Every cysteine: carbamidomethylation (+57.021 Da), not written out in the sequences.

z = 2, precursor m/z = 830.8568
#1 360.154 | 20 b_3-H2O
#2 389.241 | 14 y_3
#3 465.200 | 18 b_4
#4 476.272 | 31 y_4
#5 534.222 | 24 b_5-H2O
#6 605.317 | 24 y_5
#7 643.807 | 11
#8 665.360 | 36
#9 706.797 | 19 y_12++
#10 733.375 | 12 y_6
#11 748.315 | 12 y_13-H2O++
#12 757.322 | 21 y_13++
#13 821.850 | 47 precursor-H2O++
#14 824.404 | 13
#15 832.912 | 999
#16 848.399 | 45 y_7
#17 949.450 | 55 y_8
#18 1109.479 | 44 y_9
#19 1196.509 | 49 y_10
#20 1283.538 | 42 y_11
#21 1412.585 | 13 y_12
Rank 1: FTESSCTDQESLEK (0.99)
Mods: only the fixed ones | Elemental formula: C67H105N17O30S | Calculated monoisotopic mass: 1659.6934 Da | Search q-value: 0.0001 | Precursor neutral mass: 1659.699 Da

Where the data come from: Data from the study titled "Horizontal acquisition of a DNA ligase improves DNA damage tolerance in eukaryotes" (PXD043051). Source species: Adineta vaga. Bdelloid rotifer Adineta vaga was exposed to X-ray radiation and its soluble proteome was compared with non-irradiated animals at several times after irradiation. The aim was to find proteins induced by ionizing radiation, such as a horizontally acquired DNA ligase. Sample conditions: material: whole animal soluble protein extract. The enzyme used for digestion was trypsin. Note that the instrument was timsTOF Pro.